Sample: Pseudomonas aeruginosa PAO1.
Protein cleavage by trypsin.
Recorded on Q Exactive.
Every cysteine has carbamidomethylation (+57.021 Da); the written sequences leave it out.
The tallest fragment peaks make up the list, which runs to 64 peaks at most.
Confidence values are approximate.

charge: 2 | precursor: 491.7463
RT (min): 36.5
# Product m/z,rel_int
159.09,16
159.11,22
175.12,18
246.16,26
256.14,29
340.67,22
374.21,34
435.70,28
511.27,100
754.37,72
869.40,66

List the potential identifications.
IDGWHQAR
Reliability: confident

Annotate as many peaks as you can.
159.09: imm. W; 175.12: y1; 246.16: y2; 256.14: y4²⁺; 340.67: y5-NH3²⁺; 374.21: y3; 511.27: y4; 754.37: y6; 869.40: y7

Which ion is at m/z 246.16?
The signal at m/z 246.16 is annotated y2: the last 2 residues (AR), charge 1+.

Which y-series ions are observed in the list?
y1, y2, y3, y4, y6 and y7.

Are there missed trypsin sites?
No.

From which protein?
Malate synthase G (glcB, Q9I636), residues 64 to 71.